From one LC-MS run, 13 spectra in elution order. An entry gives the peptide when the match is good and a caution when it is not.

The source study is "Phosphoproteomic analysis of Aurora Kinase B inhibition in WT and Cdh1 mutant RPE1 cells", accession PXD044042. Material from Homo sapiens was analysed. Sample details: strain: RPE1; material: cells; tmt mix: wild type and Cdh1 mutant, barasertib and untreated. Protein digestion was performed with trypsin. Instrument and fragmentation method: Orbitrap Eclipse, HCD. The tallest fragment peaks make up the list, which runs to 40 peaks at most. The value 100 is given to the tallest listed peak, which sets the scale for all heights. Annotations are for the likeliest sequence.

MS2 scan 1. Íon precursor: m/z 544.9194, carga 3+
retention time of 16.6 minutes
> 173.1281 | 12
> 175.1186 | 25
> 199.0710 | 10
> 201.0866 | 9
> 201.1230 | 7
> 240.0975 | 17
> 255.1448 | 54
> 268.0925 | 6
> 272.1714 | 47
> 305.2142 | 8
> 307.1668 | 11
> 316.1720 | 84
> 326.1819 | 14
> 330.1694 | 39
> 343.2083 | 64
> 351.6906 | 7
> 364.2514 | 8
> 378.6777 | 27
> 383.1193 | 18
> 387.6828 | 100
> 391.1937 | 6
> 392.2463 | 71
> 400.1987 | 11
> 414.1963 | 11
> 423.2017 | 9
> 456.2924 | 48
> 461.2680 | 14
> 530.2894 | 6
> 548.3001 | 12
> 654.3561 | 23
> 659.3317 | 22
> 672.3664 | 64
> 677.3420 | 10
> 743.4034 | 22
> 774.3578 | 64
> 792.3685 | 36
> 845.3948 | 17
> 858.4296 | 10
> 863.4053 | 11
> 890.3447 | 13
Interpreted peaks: 175.1186 is y1+, 272.1714 is y2+, 343.2083 is y3+, 456.2924 is y4+, 672.3664 is y6+, 743.4034 is y7+, 858.4296 is y8+, 392.2463 is b1+, 890.3447 is b5+, 255.1448 is y2-NH3+, 326.1819 is y3-NH3+, 654.3561 is y6-H2O+, 461.2680 is b2-H3PO4+, 548.3001 is b3-H3PO4+, 677.3420 is b4-H3PO4+, 792.3685 is b5-H3PO4+, 863.4053 is b6-H3PO4+, 364.2514 is a1+, 173.1281 is internal SL-CO, 201.0866 is internal AE, 201.1230 is internal SL, 305.2142 is intact tag
Match: (tmtpro)-SS(ph)SEDAESLAPR 0.50 / (tmtpro)-SSS(ph)EDAESLAPR 0.45
The peaks do not settle the modification site.
Protein: La-related protein 7 (LARP7, Q4G0J3) | Species: Homo sapiens | Neutral mass: 1631.736 Da

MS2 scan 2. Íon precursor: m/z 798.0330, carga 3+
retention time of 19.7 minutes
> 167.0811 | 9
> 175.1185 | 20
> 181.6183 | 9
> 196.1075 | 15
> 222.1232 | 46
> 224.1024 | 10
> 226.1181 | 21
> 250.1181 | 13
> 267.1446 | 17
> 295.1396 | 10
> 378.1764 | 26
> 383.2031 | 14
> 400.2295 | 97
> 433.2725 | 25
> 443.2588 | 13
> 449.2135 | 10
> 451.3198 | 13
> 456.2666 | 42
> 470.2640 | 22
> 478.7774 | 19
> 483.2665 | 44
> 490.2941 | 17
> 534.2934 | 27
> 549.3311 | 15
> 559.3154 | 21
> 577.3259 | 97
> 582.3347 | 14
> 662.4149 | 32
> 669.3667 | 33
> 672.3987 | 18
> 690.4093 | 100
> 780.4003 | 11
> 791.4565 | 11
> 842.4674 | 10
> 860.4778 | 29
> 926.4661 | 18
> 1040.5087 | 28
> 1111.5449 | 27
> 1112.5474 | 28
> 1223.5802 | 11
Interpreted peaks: 175.1185 is y1+, 400.2295 is y3+, 433.2725 is b1+, 490.2941 is b2+, 577.3259 is b3+, 690.4093 is b4+, 791.4565 is b5+, 383.2031 is y3-NH3+, 483.2665 is y4-H3PO4+, 582.3347 is y5-H3PO4+, 669.3667 is y6-H3PO4+, 926.4661 is y8-H3PO4+, 1040.5087 is y9-H3PO4+, 1111.5449 is y10-H3PO4+, 559.3154 is b3-H2O+, 672.3987 is b4-H2O+, 860.4778 is b6-H3PO4+, 549.3311 is a3+, 662.4149 is a4+, 226.1181 is internal PQ, 1112.5474 is y10-H3PO4+ isotope
Match: (tmtpro)-QGSITS(ph)PQANEQSVT(ph)PQR 0.99
Formula: C86[13C]7H157N27[15N]2O40P2 | Monoisotopic mass: 2391.0793 Da | Share of listed intensity explained: 68% | Protein: Serine/arginine repetitive matrix protein 2 (SRRM2, Q9UQ35) | Species: Homo sapiens | Neutral mass: 2391.077 Da

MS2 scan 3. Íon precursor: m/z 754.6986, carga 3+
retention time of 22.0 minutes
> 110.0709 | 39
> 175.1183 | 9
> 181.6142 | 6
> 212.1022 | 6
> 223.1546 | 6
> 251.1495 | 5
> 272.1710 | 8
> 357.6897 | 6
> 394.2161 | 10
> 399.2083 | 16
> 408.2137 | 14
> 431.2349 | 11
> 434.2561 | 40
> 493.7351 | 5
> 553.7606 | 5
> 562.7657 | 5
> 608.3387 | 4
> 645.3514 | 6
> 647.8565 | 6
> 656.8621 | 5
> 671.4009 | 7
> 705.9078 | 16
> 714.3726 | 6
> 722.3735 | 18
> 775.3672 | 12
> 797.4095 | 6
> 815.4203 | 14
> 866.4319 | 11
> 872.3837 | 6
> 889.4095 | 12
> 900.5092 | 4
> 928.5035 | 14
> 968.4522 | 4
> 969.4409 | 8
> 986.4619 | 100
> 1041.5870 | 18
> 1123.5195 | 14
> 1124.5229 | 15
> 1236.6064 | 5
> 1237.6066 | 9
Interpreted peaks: 175.1183 is y1+, 431.2349 is y4+, 775.3672 is y8+, 889.4095 is y9+, 986.4619 is y10+, 493.7351 is y10++, 1123.5195 is y11+, 1236.6064 is y12+, 434.2561 is b1+, 645.3514 is b3+, 872.3837 is y9-NH3+, 968.4522 is y10-H2O+, 969.4409 is y10-NH3+, 714.3726 is b4-H3PO4+, 815.4203 is b5-H3PO4+, 928.5035 is b6-H3PO4+, 1041.5870 is b7-H3PO4+, 212.1022 is internal PN, 223.1546 is internal LH-CO, 251.1495 is internal LH, 110.0709 is imm H, 1124.5229 is y11+ isotope
Match: (tmtpro)-EPNS(ph)TILHPNGGTEQGAR 0.90 / (tmtpro)-EPNST(ph)ILHPNGGTEQGAR 0.05
The peaks do not settle the modification site.
Formula: C85[13C]7H150N27[15N]2O35P | Monoisotopic mass: 2261.0762 Da | Share of listed intensity explained: 69% | Protein: Plasma membrane ascorbate-dependent reductase CYBRD1 (CYBRD1, Q53TN4) | Species: Homo sapiens | Neutral mass: 2261.074 Da

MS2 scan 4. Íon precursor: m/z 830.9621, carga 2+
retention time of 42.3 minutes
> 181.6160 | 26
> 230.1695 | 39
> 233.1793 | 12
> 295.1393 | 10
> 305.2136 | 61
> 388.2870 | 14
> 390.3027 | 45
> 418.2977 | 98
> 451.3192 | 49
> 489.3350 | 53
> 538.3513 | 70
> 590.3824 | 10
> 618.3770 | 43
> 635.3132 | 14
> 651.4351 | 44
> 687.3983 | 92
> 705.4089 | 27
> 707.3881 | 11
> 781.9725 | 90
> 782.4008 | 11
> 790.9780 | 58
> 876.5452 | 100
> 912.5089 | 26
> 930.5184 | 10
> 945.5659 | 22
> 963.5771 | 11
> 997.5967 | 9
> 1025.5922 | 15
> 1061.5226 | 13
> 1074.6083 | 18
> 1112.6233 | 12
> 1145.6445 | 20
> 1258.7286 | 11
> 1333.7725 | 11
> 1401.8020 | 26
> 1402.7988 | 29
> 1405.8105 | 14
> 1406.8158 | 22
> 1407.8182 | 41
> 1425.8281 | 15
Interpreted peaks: 451.3192 is y1+, 538.3513 is y2+, 651.4351 is y3+, 876.5452 is y5+, 418.2977 is b1+, 489.3350 is b2+, 618.3770 is b3+, 945.5659 is y6-H3PO4+, 1074.6083 is y7-H3PO4+, 1145.6445 is y8-H3PO4+, 687.3983 is b4-H3PO4+, 912.5089 is b6-H3PO4+, 1025.5922 is b7-H3PO4+, 1112.6233 is b8-H3PO4+, 390.3027 is a1+, 590.3824 is a3+, 781.9725 is parent-H3PO4++, 305.2136 is intact tag
Match: (tmtpro)-LAES(ph)PQLSK(tmtpro) 0.99
Formula: C58[13C]14H124N13[15N]4O24P | Monoisotopic mass: 1659.9094 Da | Share of listed intensity explained: 67% | Protein: Coiled-coil domain-containing protein 102A (CCDC102A, Q96A19) | Species: Homo sapiens | Neutral mass: 1659.910 Da

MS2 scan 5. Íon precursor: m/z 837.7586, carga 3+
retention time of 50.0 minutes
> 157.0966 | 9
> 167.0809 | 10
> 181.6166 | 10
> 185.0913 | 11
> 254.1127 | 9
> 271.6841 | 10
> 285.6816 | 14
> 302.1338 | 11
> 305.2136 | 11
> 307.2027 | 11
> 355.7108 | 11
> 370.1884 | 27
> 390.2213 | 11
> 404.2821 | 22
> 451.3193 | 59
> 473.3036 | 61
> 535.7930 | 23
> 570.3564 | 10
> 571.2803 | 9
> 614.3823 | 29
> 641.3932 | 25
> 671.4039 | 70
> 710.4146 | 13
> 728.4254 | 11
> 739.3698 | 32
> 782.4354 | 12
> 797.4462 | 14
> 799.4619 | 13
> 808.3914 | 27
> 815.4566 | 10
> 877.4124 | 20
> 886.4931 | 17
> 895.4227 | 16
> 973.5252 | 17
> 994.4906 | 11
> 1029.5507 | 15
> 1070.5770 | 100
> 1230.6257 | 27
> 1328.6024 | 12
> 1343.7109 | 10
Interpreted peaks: 451.3193 is y1+, 614.3823 is y2+, 671.4039 is y3+, 799.4619 is y4+, 886.4931 is y5+, 973.5252 is y6+, 1070.5770 is y7+, 535.7930 is y7++, 404.2821 is b1+, 571.2803 is b2+, 739.3698 is b4+, 1328.6024 is b10+, 782.4354 is y4-NH3+, 473.3036 is b2-H3PO4+, 570.3564 is b3-H3PO4+, 641.3932 is b4-H3PO4+, 728.4254 is b5-H3PO4+, 808.3914 is b5-H2O+, 815.4566 is b6-H3PO4+, 895.4227 is b6-H2O+, 994.4906 is b7-H2O+, 1029.5507 is b8-H3PO4+, 1230.6257 is b10-H3PO4+, 1343.7109 is b11-H3PO4+, 157.0966 is internal PS-CO, 167.0809 is internal PS-H2O, 185.0913 is internal PS, 302.1338 is internal SVD, 305.2136 is intact tag
Match: (tmtpro)-VS(ph)PASSVDSNIPSSQGYK(tmtpro) 0.99
Formula: C93[13C]14H174N23[15N]4O39P | Monoisotopic mass: 2510.2551 Da | Share of listed intensity explained: 82% | Protein: AF4/FMR2 family member 4 (AFF4, Q9UHB7) | Species: Homo sapiens | Neutral mass: 2510.254 Da

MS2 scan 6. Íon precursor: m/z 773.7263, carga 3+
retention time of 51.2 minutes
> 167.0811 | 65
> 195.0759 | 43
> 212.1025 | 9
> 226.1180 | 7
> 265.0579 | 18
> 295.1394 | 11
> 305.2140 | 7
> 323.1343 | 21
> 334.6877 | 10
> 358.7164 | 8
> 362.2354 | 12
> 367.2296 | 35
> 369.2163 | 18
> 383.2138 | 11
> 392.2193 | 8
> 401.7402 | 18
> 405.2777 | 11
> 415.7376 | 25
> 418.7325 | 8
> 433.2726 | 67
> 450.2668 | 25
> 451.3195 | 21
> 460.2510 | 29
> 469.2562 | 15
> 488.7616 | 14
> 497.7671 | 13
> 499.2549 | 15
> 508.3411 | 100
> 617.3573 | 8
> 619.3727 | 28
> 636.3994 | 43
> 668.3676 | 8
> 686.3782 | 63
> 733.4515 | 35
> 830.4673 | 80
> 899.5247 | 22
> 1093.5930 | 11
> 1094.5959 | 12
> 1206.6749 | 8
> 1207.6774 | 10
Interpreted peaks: 451.3195 is y1+, 508.3411 is y2+, 636.3994 is y3+, 733.4515 is y4+, 367.2296 is y4++, 499.2549 is y6++, 362.2354 is b1+, 433.2726 is b2+, 617.3573 is b4+, 619.3727 is y3-NH3+, 358.7164 is y4-NH3++, 401.7402 is y5-H3PO4++, 899.5247 is y6-H3PO4+, 450.2668 is y6-H3PO4++, 686.3782 is b5-H3PO4+, 405.2777 is a2+, 226.1180 is internal PQ, 265.0579 is internal S(ph)P, 305.2140 is intact tag
Match: (tmtpro)-GAPSS(ph)PATGVLPS(ph)PQGK(tmtpro) 0.98
Formula: C83[13C]14H163N21[15N]4O35P2 | Monoisotopic mass: 2318.1570 Da | Share of listed intensity explained: 56% | Protein: Nucleoporin NUP188 (NUP188, Q5SRE5) | Species: Homo sapiens | Neutral mass: 2318.157 Da

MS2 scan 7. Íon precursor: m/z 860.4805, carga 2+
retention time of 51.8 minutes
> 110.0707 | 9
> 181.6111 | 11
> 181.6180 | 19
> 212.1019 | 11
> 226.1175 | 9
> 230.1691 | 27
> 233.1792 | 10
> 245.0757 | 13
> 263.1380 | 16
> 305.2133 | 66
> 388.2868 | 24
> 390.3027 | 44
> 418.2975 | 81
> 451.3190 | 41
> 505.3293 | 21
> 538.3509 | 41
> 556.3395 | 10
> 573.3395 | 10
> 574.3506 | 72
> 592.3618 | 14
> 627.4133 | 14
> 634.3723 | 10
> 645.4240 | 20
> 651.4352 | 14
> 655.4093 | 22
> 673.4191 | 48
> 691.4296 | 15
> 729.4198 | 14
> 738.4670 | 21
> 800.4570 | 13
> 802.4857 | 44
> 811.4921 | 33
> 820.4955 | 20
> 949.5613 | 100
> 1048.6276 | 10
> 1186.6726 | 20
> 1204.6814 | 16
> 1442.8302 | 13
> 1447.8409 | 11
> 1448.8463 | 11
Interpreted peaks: 451.3190 is y1+, 538.3509 is y2+, 651.4352 is y3+, 738.4670 is y4+, 949.5613 is y6+, 1048.6276 is y7+, 418.2975 is b1+, 505.3293 is b2+, 1204.6814 is y9-H3PO4+, 574.3506 is b3-H3PO4+, 673.4191 is b4-H3PO4+, 390.3027 is a1+, 811.4921 is parent-H3PO4++, 212.1019 is internal PN, 305.2133 is intact tag
Match: (tmtpro)-ISS(ph)VPNSLSK(tmtpro) 0.98
Formula: C60[13C]14H129N14[15N]4O25P | Monoisotopic mass: 1718.9465 Da | Share of listed intensity explained: 61% | Protein: DENN domain-containing protein 4C (DENND4C, Q5VZ89) | Species: Homo sapiens | Neutral mass: 1718.946 Da

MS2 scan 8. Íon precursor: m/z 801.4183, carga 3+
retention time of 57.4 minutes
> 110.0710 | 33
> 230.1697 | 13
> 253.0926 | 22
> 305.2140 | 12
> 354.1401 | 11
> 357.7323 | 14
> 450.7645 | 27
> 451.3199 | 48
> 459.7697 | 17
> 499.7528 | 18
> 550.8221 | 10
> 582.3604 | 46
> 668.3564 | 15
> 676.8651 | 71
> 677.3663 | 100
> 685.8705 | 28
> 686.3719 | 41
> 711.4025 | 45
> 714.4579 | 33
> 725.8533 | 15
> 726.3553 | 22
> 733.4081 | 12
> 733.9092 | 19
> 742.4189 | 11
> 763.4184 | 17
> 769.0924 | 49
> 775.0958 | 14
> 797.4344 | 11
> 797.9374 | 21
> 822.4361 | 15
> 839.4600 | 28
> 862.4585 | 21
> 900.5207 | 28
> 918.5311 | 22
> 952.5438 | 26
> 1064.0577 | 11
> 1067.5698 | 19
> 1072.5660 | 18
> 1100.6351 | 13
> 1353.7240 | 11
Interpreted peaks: 451.3199 is y1+, 582.3604 is y2+, 711.4025 is y3+, 839.4600 is y4+, 952.5438 is y5+, 1067.5698 is y6+, 499.7528 is b6++, 725.8533 is b10++, 822.4361 is y4-NH3+, 714.4579 is b4-H3PO4+, 357.7323 is b4-H3PO4++, 900.5207 is b6-H3PO4+, 450.7645 is b6-H3PO4++, 1100.6351 is b8-H3PO4+, 550.8221 is b8-H3PO4++, 676.8651 is b10-H3PO4++, 733.4081 is b11-H3PO4++, 797.4344 is b12-H3PO4++, 253.0926 is internal HD, 354.1401 is internal THD, 110.0710 is imm H, 305.2140 is intact tag, 677.3663 is b10-H3PO4++ isotope, 726.3553 is b10++ isotope, 733.9092 is b11-H3PO4++ isotope
Match: (tmtpro)-LRGT(ph)ADVTHDLQEMK(tmtpro) 0.98
Formula: C87[13C]14H171N24[15N]4O34PS | Monoisotopic mass: 2401.2322 Da | Share of listed intensity explained: 69% | Protein: Solute carrier family 2, facilitated glucose transporter member 1 (SLC2A1, P11166) | Species: Homo sapiens | Neutral mass: 2401.233 Da

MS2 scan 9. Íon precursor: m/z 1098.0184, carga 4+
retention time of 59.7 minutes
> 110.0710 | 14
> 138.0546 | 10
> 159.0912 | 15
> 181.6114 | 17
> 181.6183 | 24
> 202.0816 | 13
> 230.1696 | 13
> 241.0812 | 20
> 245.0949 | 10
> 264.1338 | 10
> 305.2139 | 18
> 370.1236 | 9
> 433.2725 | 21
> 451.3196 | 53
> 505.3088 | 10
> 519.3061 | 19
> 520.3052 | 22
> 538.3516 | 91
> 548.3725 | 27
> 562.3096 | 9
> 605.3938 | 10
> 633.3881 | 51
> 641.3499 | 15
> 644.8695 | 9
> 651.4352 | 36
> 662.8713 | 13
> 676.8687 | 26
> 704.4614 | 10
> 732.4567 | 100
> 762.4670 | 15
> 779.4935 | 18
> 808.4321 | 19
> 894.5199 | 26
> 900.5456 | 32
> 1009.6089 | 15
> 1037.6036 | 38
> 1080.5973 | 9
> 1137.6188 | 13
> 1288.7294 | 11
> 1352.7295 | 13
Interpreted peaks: 451.3196 is y1+, 538.3516 is y2+, 651.4352 is y3+, 779.4935 is y4+, 894.5199 is y5+, 1080.5973 is y6+, 1137.6188 is y7+, 433.2725 is b1+, 520.3052 is b2+, 633.3881 is b3+, 732.4567 is b4+, 900.5456 is b6+, 1037.6036 is b7+, 519.3061 is b7++, 641.3499 is b9++, 1352.7295 is b10+, 676.8687 is b10++, 762.4670 is y4-NH3+, 1288.7294 is b10-CH4SO+, 808.4321 is b13-H3PO4++, 605.3938 is a3+, 704.4614 is a4+, 1009.6089 is a7+, 202.0816 is internal SN, 245.0949 is internal PM(ox), 110.0710 is imm H, 159.0912 is imm W, 305.2139 is intact tag
Match: (tmtpro)-QSLVPAHPM(ox)APPS(ph)PSTTSSNNNSSSSSNSGWDQLSK(tmtpro) 0.65
Neutral mass: 4388.044 Da

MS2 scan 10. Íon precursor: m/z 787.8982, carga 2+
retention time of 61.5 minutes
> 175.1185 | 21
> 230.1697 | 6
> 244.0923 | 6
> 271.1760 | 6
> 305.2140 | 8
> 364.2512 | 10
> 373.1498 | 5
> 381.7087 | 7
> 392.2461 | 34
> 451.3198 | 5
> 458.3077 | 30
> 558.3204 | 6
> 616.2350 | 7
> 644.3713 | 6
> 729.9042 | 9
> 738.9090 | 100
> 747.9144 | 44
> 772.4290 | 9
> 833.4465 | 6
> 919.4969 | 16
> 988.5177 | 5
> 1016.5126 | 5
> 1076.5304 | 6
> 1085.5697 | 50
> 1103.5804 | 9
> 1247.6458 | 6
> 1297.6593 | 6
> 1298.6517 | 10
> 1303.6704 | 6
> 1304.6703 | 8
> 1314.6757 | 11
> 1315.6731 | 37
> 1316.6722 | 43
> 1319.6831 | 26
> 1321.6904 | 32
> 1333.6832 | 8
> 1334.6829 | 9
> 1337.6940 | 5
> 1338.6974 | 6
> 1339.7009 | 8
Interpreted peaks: 175.1185 is y1+, 458.3077 is y4+, 644.3713 is y6+, 772.4290 is y8+, 919.4969 is y9+, 392.2461 is b1+, 271.1760 is y2-NH3+, 988.5177 is y10-H3PO4+, 1085.5697 is y11-H3PO4+, 558.3204 is b3-H3PO4+, 833.4465 is b6-H3PO4+, 1076.5304 is b9-H3PO4+, 364.2512 is a1+, 738.9090 is parent-H3PO4++, 244.0923 is internal GEG, 305.2140 is intact tag
Match: (tmtpro)-SPS(ph)FGAGEGLLR 0.99
Formula: C60[13C]7H109N16[15N]2O23P | Monoisotopic mass: 1573.7826 Da | Share of listed intensity explained: 50% | Protein: Rho guanine nucleotide exchange factor 17 (ARHGEF17, Q96PE2) | Species: Homo sapiens | Neutral mass: 1573.782 Da

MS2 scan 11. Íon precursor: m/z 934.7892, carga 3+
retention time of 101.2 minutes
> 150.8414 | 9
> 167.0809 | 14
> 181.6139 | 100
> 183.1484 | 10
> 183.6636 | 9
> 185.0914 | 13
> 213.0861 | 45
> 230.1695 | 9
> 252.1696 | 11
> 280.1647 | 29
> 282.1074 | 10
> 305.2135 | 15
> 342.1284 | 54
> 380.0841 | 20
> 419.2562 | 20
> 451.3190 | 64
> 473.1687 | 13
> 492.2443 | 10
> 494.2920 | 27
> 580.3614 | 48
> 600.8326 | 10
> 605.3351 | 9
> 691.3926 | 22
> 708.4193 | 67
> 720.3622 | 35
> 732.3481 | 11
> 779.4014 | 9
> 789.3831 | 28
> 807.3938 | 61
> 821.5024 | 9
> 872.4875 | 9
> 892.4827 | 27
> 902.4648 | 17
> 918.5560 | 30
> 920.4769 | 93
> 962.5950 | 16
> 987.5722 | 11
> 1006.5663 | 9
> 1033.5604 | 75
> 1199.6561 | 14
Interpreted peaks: 451.3190 is y1+, 580.3614 is y2+, 708.4193 is y3+, 821.5024 is y4+, 918.5560 is y5+, 419.2562 is b1+, 605.3351 is b2+, 720.3622 is b3+, 807.3938 is b4+, 920.4769 is b5+, 1033.5604 is b6+, 691.3926 is y3-NH3+, 987.5722 is y6-H3PO4+, 494.2920 is y6-H3PO4++, 1199.6561 is y8-H3PO4+, 789.3831 is b4-H2O+, 902.4648 is b5-H2O+, 779.4014 is a4+, 892.4827 is a5+, 185.0914 is internal PD-CO, 213.0861 is internal PD, 342.1284 is internal PDE, 380.0841 is internal PDS(ph), 473.1687 is internal PDEM, 305.2135 is intact tag
Match: (tmtpro)-NWDSLIPDEMPDS(ph)PIQEK(tmtpro) 0.99
Formula: C108[13C]14H191N24[15N]4O42PS | Monoisotopic mass: 2801.3480 Da | Share of listed intensity explained: 76% | Protein: Pericentrin (PCNT, O95613) | Species: Homo sapiens | Neutral mass: 2801.346 Da

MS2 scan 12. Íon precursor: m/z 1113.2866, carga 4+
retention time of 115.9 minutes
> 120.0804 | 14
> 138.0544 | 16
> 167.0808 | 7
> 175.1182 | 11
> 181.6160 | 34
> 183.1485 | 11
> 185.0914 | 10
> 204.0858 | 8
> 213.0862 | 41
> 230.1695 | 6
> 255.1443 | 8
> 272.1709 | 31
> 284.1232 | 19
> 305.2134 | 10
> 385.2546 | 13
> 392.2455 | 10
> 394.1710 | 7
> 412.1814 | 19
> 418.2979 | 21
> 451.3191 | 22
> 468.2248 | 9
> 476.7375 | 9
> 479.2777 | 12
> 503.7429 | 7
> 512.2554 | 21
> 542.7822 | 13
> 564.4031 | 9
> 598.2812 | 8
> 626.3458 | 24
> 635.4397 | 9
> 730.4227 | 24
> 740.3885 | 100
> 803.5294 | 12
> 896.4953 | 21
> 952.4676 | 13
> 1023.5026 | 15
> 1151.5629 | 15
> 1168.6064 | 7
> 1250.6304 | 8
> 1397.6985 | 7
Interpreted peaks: 175.1182 is y1+, 272.1709 is y2+, 385.2546 is y3+, 730.4227 is y6+, 392.2455 is b1+, 479.2777 is b2+, 626.3458 is b3+, 740.3885 is b4+, 952.4676 is b6+, 1023.5026 is b7+, 1151.5629 is b8+, 1250.6304 is b9+, 1397.6985 is b10+, 255.1443 is y2-NH3+, 896.4953 is y8-H3PO4+, 1168.6064 is y11-H3PO4+, 167.0808 is internal SP-H2O, 185.0914 is internal SP, 213.0862 is internal PD, 284.1232 is internal PDA, 412.1814 is internal PDAQ, 598.2812 is internal PIGSQD, 120.0804 is imm F, 305.2134 is intact tag
Match: (tmtpro)-SSFNPDAQVFVPIGSQDSSLSNSPSPSFGQSPS(ph)PTFIPR 0.85 / (tmtpro)-SSFNPDAQVFVPIGSQDSSLSNSPSPSFGQS(ph)PSPTFIPR 0.05
The peaks do not settle the modification site.
Formula: C188[13C]7H295N48[15N]2O67P | Monoisotopic mass: 4449.1127 Da | Share of listed intensity explained: 67% | Protein: Protein Tob2 (TOB2, Q14106) | Species: Homo sapiens | Neutral mass: 4449.117 Da

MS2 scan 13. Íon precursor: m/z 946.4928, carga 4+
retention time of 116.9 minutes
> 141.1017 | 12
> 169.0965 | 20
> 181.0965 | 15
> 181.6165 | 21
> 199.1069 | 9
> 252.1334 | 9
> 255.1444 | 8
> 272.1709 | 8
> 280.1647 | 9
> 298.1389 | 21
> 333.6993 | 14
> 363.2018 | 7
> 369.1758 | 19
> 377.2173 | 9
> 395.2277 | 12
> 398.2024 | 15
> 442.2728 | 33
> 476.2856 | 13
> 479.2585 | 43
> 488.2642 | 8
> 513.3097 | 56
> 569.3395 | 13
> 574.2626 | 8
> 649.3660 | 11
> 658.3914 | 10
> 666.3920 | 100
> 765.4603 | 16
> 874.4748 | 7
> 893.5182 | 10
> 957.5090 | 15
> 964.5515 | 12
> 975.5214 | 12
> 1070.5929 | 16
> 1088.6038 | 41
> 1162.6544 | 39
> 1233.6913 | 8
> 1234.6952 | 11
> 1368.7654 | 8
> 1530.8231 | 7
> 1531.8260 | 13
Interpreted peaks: 272.1709 is y2+, 569.3395 is y5+, 666.3920 is y6+, 333.6993 is y6++, 765.4603 is y7+, 893.5182 is y8+, 964.5515 is y9+, 1162.6544 is y11+, 1233.6913 is y12+, 1530.8231 is y15+, 442.2728 is b1+, 513.3097 is b2+, 874.4748 is b5+, 975.5214 is b6+, 488.2642 is b6++, 1088.6038 is b7+, 255.1444 is y2-NH3+, 649.3660 is y6-NH3+, 957.5090 is b6-H2O+, 479.2585 is b6-H2O++, 1070.5929 is b7-H2O+, 141.1017 is internal AP-CO, 169.0965 is internal AP, 181.0965 is internal PT-H2O, 199.1069 is internal PT, 298.1389 is internal PAE, 369.1758 is internal PAEA, 395.2277 is internal PPSL, 398.2024 is internal PTAQ, 574.2626 is internal PLS(ph)PV, 1234.6952 is y12+ isotope, 1531.8260 is y15+ isotope
Match: (tmtpro)-HAPTYTIPLS(ph)PVLS(ph)PTLPAEAPTAQVPPSLPR 0.75 / (tmtpro)-HAPTYTIPLS(ph)PVLSPT(ph)LPAEAPTAQVPPSLPR 0.10
The peaks do not settle the modification site.
Protein: mRNA-decapping enzyme 1A (DCP1A, Q9NPI6) | Species: Homo sapiens | Neutral mass: 3781.942 Da